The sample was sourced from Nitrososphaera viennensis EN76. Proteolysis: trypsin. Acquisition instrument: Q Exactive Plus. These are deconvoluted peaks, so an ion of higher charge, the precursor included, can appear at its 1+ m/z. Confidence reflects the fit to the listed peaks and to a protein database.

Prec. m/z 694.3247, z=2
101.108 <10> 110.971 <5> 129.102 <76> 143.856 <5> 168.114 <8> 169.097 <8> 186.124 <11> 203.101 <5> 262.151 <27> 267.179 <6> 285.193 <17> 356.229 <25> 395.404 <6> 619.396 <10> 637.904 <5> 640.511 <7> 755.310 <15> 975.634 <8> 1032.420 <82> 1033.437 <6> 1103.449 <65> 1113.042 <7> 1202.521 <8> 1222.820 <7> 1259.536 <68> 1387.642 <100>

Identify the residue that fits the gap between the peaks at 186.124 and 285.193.
The gap equals 99.069 and corresponds to valine (V), which has a residue mass of 99.068.

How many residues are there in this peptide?
13 residues.

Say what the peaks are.
262.151: y2 +SR, 755.310: y6, 1032.420: y9 +GGY, 1103.449: y10 +A, 1202.521: y11 +V, 1259.536: y12 +G, 186.124: b2 +KG, 285.193: b3 +V, 356.229: b4 +A, 168.114: b2-H2O, 169.097: b2-NH3, 267.179: b3-H2O, 101.108: a1, 1387.642: precursor

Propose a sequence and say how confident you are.
KGVAGGYGC[+57.0215]FESR
Match probability: 99%
Alternative assignments: none

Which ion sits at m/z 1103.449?
The peak at m/z 1103.449 is assigned to y10, which represents the last 10 residues (AGGYGCFESR), charge 1+.

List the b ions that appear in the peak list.
b2, b3 and b4.

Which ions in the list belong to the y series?
y2, y6, y9, y10, y11 and y12.